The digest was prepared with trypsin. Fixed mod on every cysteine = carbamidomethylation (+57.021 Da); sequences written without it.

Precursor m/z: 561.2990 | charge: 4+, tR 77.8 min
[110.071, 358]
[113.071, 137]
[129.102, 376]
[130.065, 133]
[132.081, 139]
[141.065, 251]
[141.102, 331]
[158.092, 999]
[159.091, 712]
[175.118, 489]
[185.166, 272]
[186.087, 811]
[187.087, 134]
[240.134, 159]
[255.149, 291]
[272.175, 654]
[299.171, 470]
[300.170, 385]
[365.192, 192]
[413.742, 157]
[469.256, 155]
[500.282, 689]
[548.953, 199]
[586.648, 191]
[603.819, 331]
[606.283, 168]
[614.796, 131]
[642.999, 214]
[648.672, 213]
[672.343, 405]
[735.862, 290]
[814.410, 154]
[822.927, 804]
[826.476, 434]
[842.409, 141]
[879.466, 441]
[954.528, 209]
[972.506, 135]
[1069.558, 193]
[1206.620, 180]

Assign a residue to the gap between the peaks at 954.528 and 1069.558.
The difference is 115.030, which corresponds to aspartate (D), residue mass 115.027.

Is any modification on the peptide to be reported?
Modifications to report: none.

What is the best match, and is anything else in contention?
NAIWLSTIHHDQPTKPLDR
How sure: 99%

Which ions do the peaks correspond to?
175.118 (y1+) | 500.282 (y4+) | 826.476 (y7+) | 413.742 (y7++) | 954.528 (y8+) | 1069.558 (y9+) | 1206.620 (y10+) | 603.819 (y10++) | 672.343 (y11++) | 822.927 (y14++) | 548.953 (y14+++) | 879.466 (y15++) | 586.648 (y15+++) | 972.506 (y16++) | 648.672 (y16+++) | 186.087 (b2+) | 299.171 (b3+) | 469.256 (y8-NH3++) | 814.410 (y14-NH3++) | 158.092 (a2+) | 272.175 (internal IW-CO) | 300.170 (internal IW) | 110.071 (Imm-H) | 159.091 (Imm-W)

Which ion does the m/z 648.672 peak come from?
At m/z 648.672: y16+++, corresponding to the last 16 residues (WLSTIHHDQPTKPLDR), charge 3+.